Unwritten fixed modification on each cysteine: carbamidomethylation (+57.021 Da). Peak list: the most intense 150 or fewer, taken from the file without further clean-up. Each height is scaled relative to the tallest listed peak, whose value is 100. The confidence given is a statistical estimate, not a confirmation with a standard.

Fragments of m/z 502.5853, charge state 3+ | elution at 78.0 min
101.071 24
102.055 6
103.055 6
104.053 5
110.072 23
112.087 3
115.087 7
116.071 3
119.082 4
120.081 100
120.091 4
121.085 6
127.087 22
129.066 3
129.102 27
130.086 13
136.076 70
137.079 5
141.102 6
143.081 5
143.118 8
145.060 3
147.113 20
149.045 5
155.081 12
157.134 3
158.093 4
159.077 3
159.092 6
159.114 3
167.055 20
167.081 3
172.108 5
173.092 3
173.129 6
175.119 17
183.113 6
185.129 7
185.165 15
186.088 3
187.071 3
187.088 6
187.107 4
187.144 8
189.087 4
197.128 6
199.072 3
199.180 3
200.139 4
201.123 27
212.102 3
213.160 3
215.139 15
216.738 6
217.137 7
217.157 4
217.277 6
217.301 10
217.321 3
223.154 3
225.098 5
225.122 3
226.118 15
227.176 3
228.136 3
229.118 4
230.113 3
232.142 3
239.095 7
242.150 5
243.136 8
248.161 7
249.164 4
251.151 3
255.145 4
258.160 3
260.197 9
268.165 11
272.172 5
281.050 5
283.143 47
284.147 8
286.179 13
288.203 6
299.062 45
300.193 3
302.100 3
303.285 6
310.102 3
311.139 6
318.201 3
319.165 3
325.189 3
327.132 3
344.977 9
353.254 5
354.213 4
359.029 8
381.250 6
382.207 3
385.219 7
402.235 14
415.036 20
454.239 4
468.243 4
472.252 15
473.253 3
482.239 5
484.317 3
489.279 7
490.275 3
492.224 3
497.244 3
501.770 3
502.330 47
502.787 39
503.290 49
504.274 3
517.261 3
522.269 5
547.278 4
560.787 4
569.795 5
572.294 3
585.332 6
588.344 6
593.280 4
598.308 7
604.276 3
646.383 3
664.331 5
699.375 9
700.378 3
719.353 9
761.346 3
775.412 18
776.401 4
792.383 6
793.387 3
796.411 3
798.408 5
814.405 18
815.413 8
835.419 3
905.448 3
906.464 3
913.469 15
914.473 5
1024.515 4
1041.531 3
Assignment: FYGPQVN(deam)NISHTK, 0.95
Theoretical neutral mass: 1504.7310 Da
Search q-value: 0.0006
Protein: Actin nucleation-promoting factor WASL (WASL, O00401)
Neutral mass: 1504.734 Da
Residues the ladder does not order: F1-Y2
Fragment ions:
ion	m/z
y1 +K	147.113
y2 +T	248.161
y3 +H	385.219
y4 +S	472.252
y5 +I	585.332
y6 +N	699.375
y7 +N(deam)	814.405
y8 +V	913.469
y9 +Q	1041.531
y10^2 +P	569.795
y11^2 +G	598.308
b2 +FY	311.139
b5 +GPQ	593.280
y1-H2O	129.102
y1-NH3	130.086
y2-NH3^2	116.071
y4-H2O	454.239
y9-NH3	1024.515
y10-H2O^2	560.787
a2	283.143
internal PQV	325.189
internal GPQV	382.207
immonium Q	101.071
immonium H	110.072
immonium F	120.081
immonium Y	136.076
immonium F+i	121.085
immonium Y+i	137.079
a2+i	284.147
y4+i	473.253
y6+i	700.378
y7+i	815.413
y8+i	914.473

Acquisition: The origin of the sample is Homo sapiens. The peptides result from digestion with trypsin. Tandem mass spectra were obtained on Q Exactive HF by means of HCD fragmentation.